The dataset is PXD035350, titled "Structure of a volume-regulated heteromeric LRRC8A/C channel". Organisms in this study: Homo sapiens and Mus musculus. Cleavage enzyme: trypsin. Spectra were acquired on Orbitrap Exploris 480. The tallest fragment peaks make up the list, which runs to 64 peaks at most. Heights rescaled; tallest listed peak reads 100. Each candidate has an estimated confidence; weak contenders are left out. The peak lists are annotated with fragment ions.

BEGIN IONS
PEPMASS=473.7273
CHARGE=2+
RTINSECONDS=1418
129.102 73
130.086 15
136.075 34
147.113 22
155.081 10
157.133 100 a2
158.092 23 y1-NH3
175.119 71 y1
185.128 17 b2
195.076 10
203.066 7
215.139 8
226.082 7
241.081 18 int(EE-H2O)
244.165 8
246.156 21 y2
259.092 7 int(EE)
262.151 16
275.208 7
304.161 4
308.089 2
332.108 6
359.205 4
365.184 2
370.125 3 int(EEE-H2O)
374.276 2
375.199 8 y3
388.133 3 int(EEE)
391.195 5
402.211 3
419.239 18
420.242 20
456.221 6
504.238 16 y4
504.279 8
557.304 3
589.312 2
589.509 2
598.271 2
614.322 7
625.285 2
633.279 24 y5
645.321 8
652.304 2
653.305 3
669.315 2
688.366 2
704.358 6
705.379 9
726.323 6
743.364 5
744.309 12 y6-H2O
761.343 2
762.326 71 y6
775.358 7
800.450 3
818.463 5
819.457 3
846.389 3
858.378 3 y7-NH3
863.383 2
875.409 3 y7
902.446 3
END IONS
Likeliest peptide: AIEEEEAR, very strong, 99%
PTMs: none
Matched intensity: 51%
Backbone bonds with an ion: 7 of 7
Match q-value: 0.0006
Precursor neutral mass: 945.440 Da